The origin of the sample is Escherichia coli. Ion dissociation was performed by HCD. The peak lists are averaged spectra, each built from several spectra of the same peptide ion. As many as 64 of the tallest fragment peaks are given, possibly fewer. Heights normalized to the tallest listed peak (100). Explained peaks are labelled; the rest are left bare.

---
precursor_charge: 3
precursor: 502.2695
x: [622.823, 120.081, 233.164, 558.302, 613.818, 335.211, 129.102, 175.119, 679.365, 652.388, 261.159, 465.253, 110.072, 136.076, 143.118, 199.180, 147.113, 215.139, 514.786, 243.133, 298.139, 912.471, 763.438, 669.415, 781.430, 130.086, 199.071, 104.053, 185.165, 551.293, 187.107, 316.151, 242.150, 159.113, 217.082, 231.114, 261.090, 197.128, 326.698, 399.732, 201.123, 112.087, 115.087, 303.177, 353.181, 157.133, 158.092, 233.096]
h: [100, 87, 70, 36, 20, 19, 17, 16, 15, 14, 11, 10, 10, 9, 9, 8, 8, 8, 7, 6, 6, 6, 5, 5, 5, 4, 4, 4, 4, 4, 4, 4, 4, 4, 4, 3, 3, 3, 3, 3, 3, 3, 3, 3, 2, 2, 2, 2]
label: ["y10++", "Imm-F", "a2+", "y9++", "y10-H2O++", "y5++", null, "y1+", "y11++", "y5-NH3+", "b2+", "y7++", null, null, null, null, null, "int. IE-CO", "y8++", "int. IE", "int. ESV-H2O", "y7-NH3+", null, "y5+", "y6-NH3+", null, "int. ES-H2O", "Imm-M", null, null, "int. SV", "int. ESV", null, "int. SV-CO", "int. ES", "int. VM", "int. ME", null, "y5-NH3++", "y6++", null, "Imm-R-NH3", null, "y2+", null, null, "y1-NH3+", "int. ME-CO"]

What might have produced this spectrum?
FIESVMEPLRQR
Conf.: 0.99
Could also be: nothing close

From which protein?
Dihydroorotase (pyrC, P05020), residues 157 to 168.

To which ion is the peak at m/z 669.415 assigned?
Peak at m/z 669.415, assigned y5+: the last 5 residues (PLRQR), charge 1+.

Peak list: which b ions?
b2.